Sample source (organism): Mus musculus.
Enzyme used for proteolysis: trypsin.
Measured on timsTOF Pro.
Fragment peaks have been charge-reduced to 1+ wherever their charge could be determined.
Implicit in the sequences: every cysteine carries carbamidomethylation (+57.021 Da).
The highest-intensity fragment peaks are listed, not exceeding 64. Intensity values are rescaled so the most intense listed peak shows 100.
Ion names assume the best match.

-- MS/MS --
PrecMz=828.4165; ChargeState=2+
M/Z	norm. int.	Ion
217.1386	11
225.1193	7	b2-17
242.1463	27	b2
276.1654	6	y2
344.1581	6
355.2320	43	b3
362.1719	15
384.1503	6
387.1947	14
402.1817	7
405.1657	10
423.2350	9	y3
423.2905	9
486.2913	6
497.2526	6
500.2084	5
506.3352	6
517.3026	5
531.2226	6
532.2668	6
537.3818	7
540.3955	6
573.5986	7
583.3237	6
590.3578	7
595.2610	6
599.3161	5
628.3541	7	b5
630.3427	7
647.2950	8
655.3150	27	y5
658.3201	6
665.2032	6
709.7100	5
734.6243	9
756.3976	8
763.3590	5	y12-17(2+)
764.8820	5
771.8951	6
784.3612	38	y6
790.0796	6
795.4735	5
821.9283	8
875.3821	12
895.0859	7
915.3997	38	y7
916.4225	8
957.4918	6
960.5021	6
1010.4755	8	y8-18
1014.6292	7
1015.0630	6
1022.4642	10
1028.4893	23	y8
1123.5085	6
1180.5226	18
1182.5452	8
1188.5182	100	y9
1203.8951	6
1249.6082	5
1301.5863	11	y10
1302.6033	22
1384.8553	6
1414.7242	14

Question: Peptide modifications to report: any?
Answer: None.

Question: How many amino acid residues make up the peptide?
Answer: Peptide length = 13 residues.

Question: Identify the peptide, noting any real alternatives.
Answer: IQLLCLMEMTFTR 99%